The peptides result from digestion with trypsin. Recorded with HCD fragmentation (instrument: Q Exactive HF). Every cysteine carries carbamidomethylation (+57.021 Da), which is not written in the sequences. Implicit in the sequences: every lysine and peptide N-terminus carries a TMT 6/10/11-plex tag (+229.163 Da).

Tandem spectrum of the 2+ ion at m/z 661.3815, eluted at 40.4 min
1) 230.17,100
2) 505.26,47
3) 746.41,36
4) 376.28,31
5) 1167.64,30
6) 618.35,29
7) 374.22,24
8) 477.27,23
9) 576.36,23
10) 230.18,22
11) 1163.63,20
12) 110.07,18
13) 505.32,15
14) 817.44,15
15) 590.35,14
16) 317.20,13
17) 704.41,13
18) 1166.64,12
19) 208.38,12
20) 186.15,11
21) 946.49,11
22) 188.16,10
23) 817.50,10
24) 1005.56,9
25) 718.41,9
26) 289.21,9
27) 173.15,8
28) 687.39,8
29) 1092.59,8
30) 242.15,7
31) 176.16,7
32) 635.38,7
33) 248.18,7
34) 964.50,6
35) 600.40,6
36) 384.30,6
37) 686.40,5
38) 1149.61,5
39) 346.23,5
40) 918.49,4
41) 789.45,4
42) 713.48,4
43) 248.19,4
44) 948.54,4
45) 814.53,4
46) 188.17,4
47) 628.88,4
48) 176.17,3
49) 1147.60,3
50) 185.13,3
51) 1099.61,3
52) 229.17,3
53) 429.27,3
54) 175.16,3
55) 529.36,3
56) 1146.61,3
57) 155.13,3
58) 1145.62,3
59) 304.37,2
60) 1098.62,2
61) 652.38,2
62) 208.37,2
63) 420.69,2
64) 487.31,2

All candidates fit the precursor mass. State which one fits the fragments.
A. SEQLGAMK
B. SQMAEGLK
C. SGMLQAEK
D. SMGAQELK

C: SGMLQAEK.

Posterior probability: 99%
Ions assigned: y1 +K 376.28 | y2 +E 505.32 | y3 +A 576.36 | y4 +Q 704.41 | y5 +L 817.50 | y6 +M 948.54 | y7 +G 1005.56 | b1 +S 317.20 | b2 +G 374.22 | b3 +M 505.26 | b4 +L 618.35 | b5 +Q 746.41 | b6 +A 817.44 | b7 +E 946.49 | y2-H2O 487.31 | y4-H2O 686.40 | y4-NH3 687.39 | a1 289.21 | a2 346.23 | a3 477.27 | a4 590.35 | a5 718.41 | a6 789.45 | a7 918.49 | precursor-H2O^2 652.38 | int LQ 242.15 | cleaved tag 230.17